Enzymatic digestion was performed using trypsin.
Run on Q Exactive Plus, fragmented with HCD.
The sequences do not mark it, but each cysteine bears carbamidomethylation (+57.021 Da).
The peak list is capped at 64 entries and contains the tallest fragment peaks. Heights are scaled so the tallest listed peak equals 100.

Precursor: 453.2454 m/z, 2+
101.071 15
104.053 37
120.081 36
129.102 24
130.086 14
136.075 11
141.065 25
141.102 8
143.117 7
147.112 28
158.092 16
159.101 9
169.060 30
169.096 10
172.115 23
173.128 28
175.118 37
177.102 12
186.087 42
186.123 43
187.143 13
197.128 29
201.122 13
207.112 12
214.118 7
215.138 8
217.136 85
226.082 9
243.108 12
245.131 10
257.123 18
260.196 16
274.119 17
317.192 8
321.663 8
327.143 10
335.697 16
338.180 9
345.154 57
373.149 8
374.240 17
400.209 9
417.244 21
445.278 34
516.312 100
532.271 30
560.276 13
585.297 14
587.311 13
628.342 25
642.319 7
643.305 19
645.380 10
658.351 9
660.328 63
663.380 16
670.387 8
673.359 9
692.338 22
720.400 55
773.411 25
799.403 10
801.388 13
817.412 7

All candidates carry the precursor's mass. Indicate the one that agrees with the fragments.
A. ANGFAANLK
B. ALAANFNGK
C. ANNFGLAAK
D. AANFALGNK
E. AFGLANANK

The answer is A, ANGFAANLK. Matches among the b and y ions: 9 for A, 1 for B, 3 for C, 2 for D and 1 for E.

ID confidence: confident, 99%
Marked peaks: y5 516.312, y7 720.400, b2 186.087, Imm-F 120.081, y4 445.278, b2-NH3 169.060, y1 147.112, y1-H2O 129.102, int(AAN) 257.123, y3 374.240, y2 260.196, a2 158.092, y6 663.380, y1-NH3 130.086, b3 243.108, b3-NH3 226.082, b4-NH3 373.149, y8-NH3 817.412